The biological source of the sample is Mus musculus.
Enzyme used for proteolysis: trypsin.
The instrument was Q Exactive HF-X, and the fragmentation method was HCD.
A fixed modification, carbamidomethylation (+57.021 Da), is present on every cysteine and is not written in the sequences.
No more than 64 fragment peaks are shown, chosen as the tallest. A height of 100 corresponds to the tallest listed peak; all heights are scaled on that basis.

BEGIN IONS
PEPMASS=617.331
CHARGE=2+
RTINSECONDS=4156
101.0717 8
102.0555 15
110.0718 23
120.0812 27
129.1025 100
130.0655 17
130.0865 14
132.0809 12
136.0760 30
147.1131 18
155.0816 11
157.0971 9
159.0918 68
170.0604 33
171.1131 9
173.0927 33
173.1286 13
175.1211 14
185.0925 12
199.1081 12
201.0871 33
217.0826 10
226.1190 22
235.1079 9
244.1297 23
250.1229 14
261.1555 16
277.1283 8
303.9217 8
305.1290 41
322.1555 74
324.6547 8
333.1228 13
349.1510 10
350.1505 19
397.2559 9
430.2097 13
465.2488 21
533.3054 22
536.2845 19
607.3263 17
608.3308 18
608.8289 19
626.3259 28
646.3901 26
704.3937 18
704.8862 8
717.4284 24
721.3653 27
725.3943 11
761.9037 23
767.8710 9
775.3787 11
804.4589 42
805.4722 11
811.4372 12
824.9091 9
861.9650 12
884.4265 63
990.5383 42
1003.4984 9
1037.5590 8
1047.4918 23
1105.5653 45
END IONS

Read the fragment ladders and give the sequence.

Charge 2+ and m/z 617.331 put the neutral mass of the precursor at 1232.647 Da.

y fragments, read from the C-terminus, starting with one water and one proton (19.018):
y1 175.1211: +156.1033 = R
y ion 533.3054: +358.1843 = a gap, not read here
y ion 646.3901: +113.0847 = L/I
y ion 717.4284: +71.0383 = A
y ion 804.4589: +87.0305 = S
y ion 990.5383: +186.0794 = W
y ion 1105.5653: +115.0270 = D
Last y ion to whole peptide (MH+): 128.09 = K

b ions: N-terminus first, starting mass one proton (1.007):
b2 244.1297: +243.1224 = tentatively D + K, or R + S, order unknown
b3 430.2097: +186.0800 = W

These singly charged ions give only part of the sequence: KDWSAL[358.1843 Da]R. L stands for leucine or isoleucine, which have the same mass.

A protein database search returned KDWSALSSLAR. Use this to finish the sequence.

358.1843 Da is SSLA, whose residues add up to 358.185.
Peptide mass: 1232.651 Da (calculated).

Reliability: 90%
Peak assignments: immonium W 159.09; y1 175.12; b2-18 226.12; b2 244.13; b3 430.21; y5 533.31; prec-18^2 608.33; prec-18^2 M+1 608.83; y6 646.39; y7 717.43; y8 804.46; y9 990.54; y10 1105.57
Probable second peptide in the scan: WYYNAAGFNK, charge 2, m/z 617.29; its peaks: y1 147.11; y2 261.16; b2 350.15; y4 465.25; y5 536.28; y7 721.37; y8 884.43; y9 1047.49